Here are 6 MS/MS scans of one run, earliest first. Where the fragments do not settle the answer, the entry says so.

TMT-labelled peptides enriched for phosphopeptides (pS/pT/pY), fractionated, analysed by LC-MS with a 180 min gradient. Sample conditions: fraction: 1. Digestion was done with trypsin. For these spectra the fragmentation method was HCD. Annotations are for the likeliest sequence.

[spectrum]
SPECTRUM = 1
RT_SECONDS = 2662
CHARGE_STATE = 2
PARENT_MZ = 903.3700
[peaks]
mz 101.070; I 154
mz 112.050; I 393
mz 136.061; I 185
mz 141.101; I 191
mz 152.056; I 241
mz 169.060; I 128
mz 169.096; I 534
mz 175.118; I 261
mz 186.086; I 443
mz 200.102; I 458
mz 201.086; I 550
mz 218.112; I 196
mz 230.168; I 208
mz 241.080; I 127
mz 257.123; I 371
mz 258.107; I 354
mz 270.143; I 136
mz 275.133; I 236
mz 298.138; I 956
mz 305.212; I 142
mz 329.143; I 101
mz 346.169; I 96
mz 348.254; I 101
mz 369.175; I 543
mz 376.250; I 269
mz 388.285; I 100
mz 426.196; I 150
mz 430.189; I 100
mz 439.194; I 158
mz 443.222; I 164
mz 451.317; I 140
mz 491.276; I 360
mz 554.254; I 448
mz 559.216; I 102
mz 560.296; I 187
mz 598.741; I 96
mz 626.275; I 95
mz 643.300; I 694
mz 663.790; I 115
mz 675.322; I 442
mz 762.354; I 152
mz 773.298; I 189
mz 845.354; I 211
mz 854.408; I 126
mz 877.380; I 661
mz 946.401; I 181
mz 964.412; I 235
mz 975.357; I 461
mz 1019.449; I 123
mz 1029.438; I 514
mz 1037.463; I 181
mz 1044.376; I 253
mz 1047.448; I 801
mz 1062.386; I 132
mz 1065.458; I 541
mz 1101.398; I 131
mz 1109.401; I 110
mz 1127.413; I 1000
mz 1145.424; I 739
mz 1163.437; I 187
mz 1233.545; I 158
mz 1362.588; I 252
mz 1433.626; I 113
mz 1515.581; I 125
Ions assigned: imm(Q) 101.070 | internal-PA-CO 141.101 | internal-PA 169.096 | internal-GQ 186.086 | y2-H2O 200.102 | y2-NH3 201.086 | y2 218.112 | y3-H2O 257.123 | y3-NH3 258.107 | internal-TPA 270.143 | y3 275.133 | internal-PAE 298.138 | tag ion 305.212 | y4-NH3 329.143 | y4 346.169 | a1 348.254 | internal-PAEA 369.175 | b1 376.250 | internal-PAEAG 426.196 | b2 491.276 | internal-PAEAGQ 554.254 | b3-H3PO4 560.296 | y7-NH3 626.275 | y7 643.300 | b4-H3PO4 675.322 | b5-H3PO4 762.354 | b4 773.298 | b6-H3PO4 877.380 | y10 946.401 | b7-H3PO4 964.412 | b6 975.357 | b7-H2O 1044.376 | b7 1062.386 | b8-H3PO4 1065.458 | b8-H2O 1145.424 | b8 1163.437 | b10-H3PO4 1233.545 | b11-H3PO4 1362.588 | b12-H3PO4 1433.626
Suggested sequence: (+304.21)-ADS(+79.97)DSDSTPAEAGQA
Confidence in the match: high
Runners-up: n/a
Precursor neutral mass: 1804.725 Da; Order not fixed by the main ion series: S3-D4, P9-E11, Q14-A15

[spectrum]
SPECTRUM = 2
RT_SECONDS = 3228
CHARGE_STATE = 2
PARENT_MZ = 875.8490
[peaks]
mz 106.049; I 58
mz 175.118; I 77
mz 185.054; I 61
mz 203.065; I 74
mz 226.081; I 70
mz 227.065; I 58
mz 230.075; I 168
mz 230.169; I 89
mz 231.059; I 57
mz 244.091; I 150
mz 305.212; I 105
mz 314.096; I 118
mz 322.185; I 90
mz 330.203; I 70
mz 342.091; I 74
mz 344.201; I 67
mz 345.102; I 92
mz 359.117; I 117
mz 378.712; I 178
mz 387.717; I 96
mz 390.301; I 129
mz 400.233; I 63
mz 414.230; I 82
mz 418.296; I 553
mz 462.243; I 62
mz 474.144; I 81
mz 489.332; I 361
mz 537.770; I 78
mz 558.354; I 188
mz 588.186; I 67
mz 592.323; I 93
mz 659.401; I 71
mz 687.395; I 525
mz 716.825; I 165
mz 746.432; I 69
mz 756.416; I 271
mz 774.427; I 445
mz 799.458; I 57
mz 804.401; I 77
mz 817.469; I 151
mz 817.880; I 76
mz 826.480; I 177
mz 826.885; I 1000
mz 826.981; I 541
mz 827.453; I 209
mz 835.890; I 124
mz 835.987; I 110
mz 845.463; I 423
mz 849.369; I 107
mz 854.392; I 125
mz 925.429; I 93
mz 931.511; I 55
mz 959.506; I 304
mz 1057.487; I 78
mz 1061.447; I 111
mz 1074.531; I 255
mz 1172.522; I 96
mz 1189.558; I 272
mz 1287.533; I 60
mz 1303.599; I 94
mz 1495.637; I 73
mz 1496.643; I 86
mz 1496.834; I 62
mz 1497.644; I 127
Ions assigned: y1 106.049 | y2-H2O 203.065 | internal-NE-H2O 226.081 | internal-ND 230.075 | internal-DD 231.059 | internal-NE 244.091 | tag ion 305.212 | internal-NDD 345.102 | internal-DNE 359.117 | a1 390.301 | b1 418.296 | internal-DDNE 474.144 | b2 489.332 | b3-H3PO4 558.354 | b4-H3PO4 687.395 | b5-H3PO4 774.427 | b6-H3PO4 845.463 | b5-H2O 854.392 | b6-H2O 925.429 | b7-H3PO4 959.506 | b7 1057.487 | b8-H3PO4 1074.531 | b9-H3PO4 1189.558 | b9 1287.533 | b10-H3PO4 1303.599
Suggested sequence: (+304.21)-LAS(+79.97)ESANDDNEDS
Confidence in the match: high
Runners-up: n/a
Precursor neutral mass: 1749.683 Da; Order not fixed by the main ion series: S3-N7, N10-D12

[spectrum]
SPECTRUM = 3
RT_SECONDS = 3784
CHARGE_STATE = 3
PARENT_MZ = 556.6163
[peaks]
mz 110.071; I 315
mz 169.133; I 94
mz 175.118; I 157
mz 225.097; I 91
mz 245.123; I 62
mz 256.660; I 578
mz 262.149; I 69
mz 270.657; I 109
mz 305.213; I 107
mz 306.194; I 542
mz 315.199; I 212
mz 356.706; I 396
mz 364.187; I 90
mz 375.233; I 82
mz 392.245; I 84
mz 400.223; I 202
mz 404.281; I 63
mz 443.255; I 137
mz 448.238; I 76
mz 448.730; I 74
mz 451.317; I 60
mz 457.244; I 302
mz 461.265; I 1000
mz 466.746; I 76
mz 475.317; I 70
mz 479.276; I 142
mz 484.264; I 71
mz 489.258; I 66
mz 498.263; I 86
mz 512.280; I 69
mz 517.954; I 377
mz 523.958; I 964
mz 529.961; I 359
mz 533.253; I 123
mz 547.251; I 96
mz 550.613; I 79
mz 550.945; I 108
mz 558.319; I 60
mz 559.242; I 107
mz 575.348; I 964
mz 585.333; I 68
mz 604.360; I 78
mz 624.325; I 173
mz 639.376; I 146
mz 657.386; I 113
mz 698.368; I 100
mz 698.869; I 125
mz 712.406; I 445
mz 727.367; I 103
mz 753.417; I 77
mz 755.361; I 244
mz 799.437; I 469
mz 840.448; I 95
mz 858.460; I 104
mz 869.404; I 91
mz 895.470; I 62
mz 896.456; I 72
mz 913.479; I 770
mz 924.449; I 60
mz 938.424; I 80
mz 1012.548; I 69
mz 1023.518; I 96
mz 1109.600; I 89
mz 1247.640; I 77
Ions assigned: imm(H) 110.071 | y1 175.118 | internal-SH 225.097 | y2-NH3 245.123 | y2 262.149 | tag ion 305.213 | y6^2 356.706 | y3 375.233 | b1 392.245 | y7^2 400.223 | y8-H2O^2 448.238 | y8-NH3^2 448.730 | y8^2 457.244 | b2-H3PO4 461.265 | b7-H3PO4^2 498.263 | precursor-H3PO4^3 523.958 | b7^2 547.251 | precursor-H2O^3 550.613 | precursor-NH3^3 550.945 | b3-H3PO4 558.319 | b2 559.242 | y5 575.348 | b4-H3PO4 657.386 | y6 712.406 | a4 727.367 | b4 755.361 | y7 799.437 | b6-H3PO4 858.460 | b5 869.404 | y8-H2O 895.470 | y8-NH3 896.456 | y8 913.479 | b6-H2O 938.424 | y9 1012.548 | y10 1109.600
Suggested sequence: (+304.21)-SS(+79.97)PVNSHLSLSR
Confidence in the match: fairly high
Runners-up: n/a
Precursor neutral mass: 1666.827 Da; Order not fixed by the main ion series: L8-S9

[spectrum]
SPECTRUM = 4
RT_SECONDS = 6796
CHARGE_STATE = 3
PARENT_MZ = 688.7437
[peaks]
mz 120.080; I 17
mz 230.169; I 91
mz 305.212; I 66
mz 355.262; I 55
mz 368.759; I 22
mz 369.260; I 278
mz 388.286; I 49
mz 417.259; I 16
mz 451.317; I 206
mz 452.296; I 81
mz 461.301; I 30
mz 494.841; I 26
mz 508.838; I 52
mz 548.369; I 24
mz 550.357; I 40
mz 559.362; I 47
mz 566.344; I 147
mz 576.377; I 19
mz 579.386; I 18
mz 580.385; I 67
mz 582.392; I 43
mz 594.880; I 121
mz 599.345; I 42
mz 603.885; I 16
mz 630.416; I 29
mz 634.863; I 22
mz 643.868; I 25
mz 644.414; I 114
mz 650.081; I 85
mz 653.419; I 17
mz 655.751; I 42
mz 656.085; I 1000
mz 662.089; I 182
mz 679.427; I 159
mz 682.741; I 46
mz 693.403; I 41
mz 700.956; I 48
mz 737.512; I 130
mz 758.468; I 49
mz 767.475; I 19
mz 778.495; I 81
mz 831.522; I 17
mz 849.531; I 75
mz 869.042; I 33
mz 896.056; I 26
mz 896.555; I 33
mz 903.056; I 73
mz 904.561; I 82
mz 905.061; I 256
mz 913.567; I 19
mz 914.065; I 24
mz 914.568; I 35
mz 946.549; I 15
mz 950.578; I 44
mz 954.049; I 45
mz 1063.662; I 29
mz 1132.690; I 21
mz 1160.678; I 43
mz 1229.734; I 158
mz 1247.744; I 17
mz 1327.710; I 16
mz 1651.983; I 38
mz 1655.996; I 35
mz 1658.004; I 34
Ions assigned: tag ion 305.212 | b1^2 369.260 | y1 451.317 | b3-H3PO4^2 452.296 | b4-H3PO4^2 508.838 | b5-H3PO4^2 559.362 | y2 566.344 | b6-H3PO4^2 594.880 | b5-H2O^2 599.345 | b6-H2O^2 634.863 | b6^2 643.868 | b7-H3PO4^2 644.414 | precursor-H3PO4^3 656.085 | y3 679.427 | precursor-H2O^3 682.741 | b7^2 693.403 | b8-H3PO4^2 700.956 | b1 737.512 | b9-H3PO4^2 758.468 | y4 778.495 | y5-H2O 831.522 | y5 849.531 | y6 950.578 | y7 1063.662 | y8-H3PO4 1132.690 | y9-H3PO4 1229.734 | y9 1327.710
Suggested sequence: (+304.21)-K(+304.21)PS(+79.97)LTAVIDK(+304.21)
Confidence in the match: high
Runners-up: n/a
Precursor neutral mass: 2063.209 Da; Order not fixed by the main ion series: P2-S3

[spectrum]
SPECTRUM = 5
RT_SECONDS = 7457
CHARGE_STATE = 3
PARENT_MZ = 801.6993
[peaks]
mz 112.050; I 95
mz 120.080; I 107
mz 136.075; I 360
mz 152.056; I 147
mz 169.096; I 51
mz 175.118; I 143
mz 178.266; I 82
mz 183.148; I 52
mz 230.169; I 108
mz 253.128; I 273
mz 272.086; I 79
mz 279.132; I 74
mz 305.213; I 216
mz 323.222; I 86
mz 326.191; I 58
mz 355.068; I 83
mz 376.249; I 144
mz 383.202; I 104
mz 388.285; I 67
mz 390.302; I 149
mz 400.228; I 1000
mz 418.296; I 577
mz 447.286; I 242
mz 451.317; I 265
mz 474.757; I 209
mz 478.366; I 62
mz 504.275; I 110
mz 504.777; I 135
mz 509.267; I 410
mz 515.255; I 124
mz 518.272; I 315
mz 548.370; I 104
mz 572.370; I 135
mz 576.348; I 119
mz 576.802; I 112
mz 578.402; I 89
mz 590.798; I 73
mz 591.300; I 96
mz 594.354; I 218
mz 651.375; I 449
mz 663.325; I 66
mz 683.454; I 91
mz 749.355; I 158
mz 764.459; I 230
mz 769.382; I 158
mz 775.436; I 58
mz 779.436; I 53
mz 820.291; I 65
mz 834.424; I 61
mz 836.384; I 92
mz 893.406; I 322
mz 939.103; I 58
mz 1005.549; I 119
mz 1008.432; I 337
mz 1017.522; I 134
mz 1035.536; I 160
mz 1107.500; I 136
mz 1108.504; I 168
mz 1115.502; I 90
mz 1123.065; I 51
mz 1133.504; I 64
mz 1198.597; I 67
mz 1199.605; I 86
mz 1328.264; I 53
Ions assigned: imm(F) 120.080 | imm(Y) 136.075 | y1 175.118 | tag ion 305.213 | b1 376.249 | y3-NH3 383.202 | y3 400.228 | b2 447.286 | y4 515.255 | b3-H2O 576.348 | b3 594.354 | b4 651.375 | y6 749.355 | b5 764.459 | y7 836.384 | y8 893.406 | y9 1008.432 | b8-H3PO4 1035.536 | y10 1107.500 | y10 M+1 1108.504 | b8-H2O 1115.502 | b8 1133.504 | b9-H3PO4 1198.597 | b9-H3PO4 M+1 1199.605
Suggested sequence: (+304.21)-AAFGIS(+79.97)DSYVDGSSFDPQR
Confidence in the match: high
Runners-up: n/a
Precursor neutral mass: 2402.076 Da; Order not fixed by the main ion series: S6-S8, S14-F15, P17-Q18

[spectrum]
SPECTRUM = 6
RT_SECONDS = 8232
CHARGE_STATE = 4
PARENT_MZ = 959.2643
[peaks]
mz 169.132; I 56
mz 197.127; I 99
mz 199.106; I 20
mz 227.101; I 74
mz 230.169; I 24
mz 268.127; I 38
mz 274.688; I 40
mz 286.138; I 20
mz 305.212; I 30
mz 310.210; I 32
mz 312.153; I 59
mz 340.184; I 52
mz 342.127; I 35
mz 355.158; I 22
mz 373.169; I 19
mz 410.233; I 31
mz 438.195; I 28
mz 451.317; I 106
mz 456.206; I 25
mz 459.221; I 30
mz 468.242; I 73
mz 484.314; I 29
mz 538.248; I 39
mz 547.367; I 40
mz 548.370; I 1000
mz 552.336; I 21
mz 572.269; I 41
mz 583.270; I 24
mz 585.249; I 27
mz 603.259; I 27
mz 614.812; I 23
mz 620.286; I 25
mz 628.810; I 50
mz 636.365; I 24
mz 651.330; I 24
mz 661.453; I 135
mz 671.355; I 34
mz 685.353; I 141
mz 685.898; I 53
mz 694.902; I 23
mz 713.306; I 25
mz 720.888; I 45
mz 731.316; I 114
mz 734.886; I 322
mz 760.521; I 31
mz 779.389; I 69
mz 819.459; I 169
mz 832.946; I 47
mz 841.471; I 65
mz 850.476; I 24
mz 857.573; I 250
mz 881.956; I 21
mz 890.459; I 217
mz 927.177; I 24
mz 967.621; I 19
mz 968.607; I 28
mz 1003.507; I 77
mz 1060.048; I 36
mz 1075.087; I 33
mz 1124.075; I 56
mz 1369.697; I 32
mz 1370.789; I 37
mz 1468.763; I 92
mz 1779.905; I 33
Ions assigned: internal-VP-CO 169.132 | internal-VP 197.127 | internal-PE-CO 199.106 | internal-PE 227.101 | internal-PST-H2O 268.127 | y2^2 274.688 | internal-PST 286.138 | tag ion 305.212 | internal-IVP 310.210 | internal-PVD 312.153 | internal-PEL 340.184 | internal-DPE 342.127 | internal-EQP 355.158 | internal-PSTS 373.169 | b5-H3PO4^2 410.233 | y1 451.317 | internal-TEQP 456.206 | b5^2 459.221 | internal-PELQ 468.242 | internal-PVDPE 538.248 | y2 548.370 | internal-PELIV 552.336 | b7^2 572.269 | internal-PSTSTE 603.259 | b8^2 628.810 | b9-H3PO4^2 636.365 | internal-PVDPEL 651.330 | y3 661.453 | b9^2 685.353 | b10-H3PO4^2 685.898 | b10^2 734.886 | y4 760.521 | b5-H3PO4 819.459 | b12^2 832.946 | b13-H3PO4^2 841.471 | y5 857.573 | b13^2 890.459 | y6-NH3 968.607 | b15^2 1003.507 | b16^2 1060.048 | b17-H3PO4^2 1075.087 | b17^2 1124.075 | b9 1369.697 | b10-H3PO4 1370.789 | b10 1468.763 | b13 1779.905
Suggested sequence: (+304.21)-SSTRT(+79.97)PELIVPVDPELQPSTSTEQPVIPK(+304.21)
Confidence in the match: low
Runners-up: (+304.21)-SS(+79.97)TRTPELIVPVDPELQPSTSTEQPVIPK(+304.21) - very low; (+304.21)-SST(+79.97)RTPELIVPVDPELQPSTSTEQPVIPK(+304.21) - very low; (+304.21)-S(+79.97)STRTPELIVPVDPELQPSTSTEQPVIPK(+304.21) - very low
Precursor neutral mass: 3833.028 Da